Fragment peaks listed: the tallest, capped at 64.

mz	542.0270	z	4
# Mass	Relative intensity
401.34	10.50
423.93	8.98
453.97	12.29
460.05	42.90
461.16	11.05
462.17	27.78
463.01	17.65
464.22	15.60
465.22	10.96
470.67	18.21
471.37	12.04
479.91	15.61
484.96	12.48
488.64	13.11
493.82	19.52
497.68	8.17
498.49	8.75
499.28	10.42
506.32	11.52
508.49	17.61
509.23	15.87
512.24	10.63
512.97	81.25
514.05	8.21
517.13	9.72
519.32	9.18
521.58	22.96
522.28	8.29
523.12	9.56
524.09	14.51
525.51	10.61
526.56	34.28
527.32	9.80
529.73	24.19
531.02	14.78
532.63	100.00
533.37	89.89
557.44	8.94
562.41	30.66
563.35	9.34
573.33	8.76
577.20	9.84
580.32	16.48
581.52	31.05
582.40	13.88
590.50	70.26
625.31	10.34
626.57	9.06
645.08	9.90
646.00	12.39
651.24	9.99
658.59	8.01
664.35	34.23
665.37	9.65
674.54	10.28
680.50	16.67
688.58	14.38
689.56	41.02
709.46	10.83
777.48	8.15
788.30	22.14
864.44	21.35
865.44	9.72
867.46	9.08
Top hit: VPYNVTNPTQAAHFIEAHR (high, 90%)
Explained intensity: 24%; From protein: Carbohydrate kinase PfkB domain-containing protein (CGI_10020585, K1S0B2); Protein positions: 134-152; Order taken from the database: V1-V5, T6-N7, P8-T9, A11-F14, E16-H18
Assigned peaks: y4 at 512.24 | y5 at 625.31 | y9²⁺ at 526.56 | y10²⁺ at 590.50 | y12³⁺ at 460.05 | b5 at 573.33 | b7 at 788.30 | b9²⁺ at 493.82 | b18³⁺ at 664.35 | y12²⁺ or y18³⁺ at 689.56

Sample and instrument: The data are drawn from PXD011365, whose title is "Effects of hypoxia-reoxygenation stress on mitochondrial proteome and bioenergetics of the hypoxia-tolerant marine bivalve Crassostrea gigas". Taxon: Magallana gigas. The sample: material: gill mitochondria; extract: phosphoprotein-enriched mitochondrial proteins. The sample was digested using trypsin. MS2 resolution: low (0.5 m/z tolerance).